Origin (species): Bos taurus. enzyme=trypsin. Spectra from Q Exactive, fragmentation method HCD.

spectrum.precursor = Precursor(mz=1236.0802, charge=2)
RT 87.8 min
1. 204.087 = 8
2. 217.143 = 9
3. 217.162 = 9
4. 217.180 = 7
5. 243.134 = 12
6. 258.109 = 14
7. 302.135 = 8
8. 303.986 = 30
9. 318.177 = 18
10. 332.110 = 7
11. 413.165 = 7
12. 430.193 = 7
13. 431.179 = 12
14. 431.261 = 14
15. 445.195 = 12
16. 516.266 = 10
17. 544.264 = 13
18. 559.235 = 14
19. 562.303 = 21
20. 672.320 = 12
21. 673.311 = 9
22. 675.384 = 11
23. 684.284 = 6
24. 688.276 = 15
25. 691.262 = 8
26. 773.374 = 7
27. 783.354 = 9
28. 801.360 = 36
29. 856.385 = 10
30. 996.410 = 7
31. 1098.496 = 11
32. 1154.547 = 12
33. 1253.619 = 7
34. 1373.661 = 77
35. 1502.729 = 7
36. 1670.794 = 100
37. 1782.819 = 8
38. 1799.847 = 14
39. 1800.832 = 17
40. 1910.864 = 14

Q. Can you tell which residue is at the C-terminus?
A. K, lysine.

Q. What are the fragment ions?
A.
m/z 318.177: y3
m/z 431.261: y4
m/z 562.303: y5
m/z 675.384: y6
m/z 1373.661: y12
m/z 1670.794: y15
m/z 1799.847: y16
m/z 243.134: b2
m/z 445.195: b4
m/z 544.264: b5
m/z 672.320: b6
m/z 801.360: b7
m/z 1098.496: b10
m/z 1782.819: y16-NH3
m/z 1910.864: y17-NH3
m/z 783.354: b7-H2O
m/z 516.266: a5
m/z 258.109: internal QE
m/z 302.135: internal SDV
m/z 332.110: internal ESD
m/z 430.193: internal SDVQ
m/z 431.179: internal ESDV

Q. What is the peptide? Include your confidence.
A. IESDVQEPAEPEEDLDIMLGNK
Est. probability: 99%
Close rivals: none close

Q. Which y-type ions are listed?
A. y3, y4, y5, y6, y12, y15 and y16.

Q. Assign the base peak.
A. It is y15 at m/z 1670.794: the last 15 residues (PAEPEEDLDIMLGNK), charge 1+.

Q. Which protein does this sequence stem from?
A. Eukaryotic translation initiation factor 2 subunit 2 (EIF2S2, Q5E9D0), residues 103 to 124.